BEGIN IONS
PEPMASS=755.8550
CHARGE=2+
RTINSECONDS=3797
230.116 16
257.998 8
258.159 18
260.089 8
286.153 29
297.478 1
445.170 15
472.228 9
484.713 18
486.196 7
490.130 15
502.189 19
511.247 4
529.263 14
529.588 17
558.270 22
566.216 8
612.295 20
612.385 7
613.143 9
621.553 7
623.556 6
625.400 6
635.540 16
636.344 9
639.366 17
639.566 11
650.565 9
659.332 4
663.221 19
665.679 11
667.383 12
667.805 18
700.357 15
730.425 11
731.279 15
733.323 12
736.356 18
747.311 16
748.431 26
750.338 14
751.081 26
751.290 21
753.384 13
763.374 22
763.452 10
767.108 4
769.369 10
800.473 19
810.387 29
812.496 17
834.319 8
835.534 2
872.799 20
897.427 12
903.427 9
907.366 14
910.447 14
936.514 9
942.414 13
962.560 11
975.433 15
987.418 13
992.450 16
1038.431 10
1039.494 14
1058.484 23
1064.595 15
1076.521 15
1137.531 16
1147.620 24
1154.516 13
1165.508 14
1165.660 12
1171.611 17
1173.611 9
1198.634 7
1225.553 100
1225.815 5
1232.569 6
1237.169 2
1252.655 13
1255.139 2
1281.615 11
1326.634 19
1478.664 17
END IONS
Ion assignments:
763.374: y7
910.447: y8
1039.494: y9
1154.516: y10
1225.553: y11
286.153: b2
511.247: y9-18^2+
258.159: a2
Proposed sequence: WVADEFAESTLDK
Confidence: 0.90
Mods: none
Precursor error: -2.2 ppm
Matched intensity: 18%
Bond coverage: 5 of 12
Precursor neutral mass: 1509.695 Da
Residues the ladder does not order: W1-V2, A7-K13

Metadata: Digestion was done with trypsin. Recorded on timsTOF Pro.